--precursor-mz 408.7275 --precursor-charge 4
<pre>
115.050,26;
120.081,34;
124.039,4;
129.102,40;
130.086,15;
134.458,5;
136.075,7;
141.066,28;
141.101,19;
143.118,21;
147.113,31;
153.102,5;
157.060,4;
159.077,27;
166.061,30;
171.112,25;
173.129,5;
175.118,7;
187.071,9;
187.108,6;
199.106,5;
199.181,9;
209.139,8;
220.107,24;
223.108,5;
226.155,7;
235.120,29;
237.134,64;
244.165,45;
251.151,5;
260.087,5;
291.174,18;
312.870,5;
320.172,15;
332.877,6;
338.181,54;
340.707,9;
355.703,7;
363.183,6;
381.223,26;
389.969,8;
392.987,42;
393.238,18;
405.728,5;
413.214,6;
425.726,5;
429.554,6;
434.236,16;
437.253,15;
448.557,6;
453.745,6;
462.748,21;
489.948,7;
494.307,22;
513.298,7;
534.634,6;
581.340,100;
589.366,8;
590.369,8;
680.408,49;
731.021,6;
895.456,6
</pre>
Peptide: VHTK[GG]SDGLVSIHPK
How sure: high, 99%
Elemental formula: C71H118N22O22
Calculated monoisotopic mass: 1630.8791 Da
Precursor mass error: +1.1 ppm
Explained intensity: 57%
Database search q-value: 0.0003
From protein: ATP-dependent DNA/RNA helicase DHX36 (Dhx36, Q8VHK9)
Measured neutral mass: 1630.881 Da
Order taken from the database: V1-H2, K4-L8
Assignments: 129.102 -> y1-H2O; 130.086 -> y1-NH3; 143.118 -> internal GL-CO; 147.113 -> y1; 171.112 -> internal GL; 187.108 -> internal VS; 209.139 -> a2; 226.155 -> y2-H2O; 235.120 -> internal HP; 237.134 -> b2; 244.165 -> y2; 251.151 -> internal IH; 260.087 -> internal SDG; 291.174 -> y5 2+; 320.172 -> b3-H2O; 338.181 -> b3; 340.707 -> y6 2+; 381.223 -> y3; 437.253 -> internal VSIH; 494.307 -> y4; 581.340 -> y5; 680.408 -> y6

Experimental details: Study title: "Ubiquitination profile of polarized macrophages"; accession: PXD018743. The material is from Mus musculus. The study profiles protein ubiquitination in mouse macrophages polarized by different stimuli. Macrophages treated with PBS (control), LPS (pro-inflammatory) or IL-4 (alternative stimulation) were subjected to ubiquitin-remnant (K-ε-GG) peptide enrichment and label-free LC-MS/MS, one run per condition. Conditions of this sample: material: macrophages; treatment: interleukin-4; extract: K-ε-GG ubiquitin remnant peptide enrichment. Protease used: trypsin. Peptides were fragmented with HCD and the spectra were recorded on Q Exactive.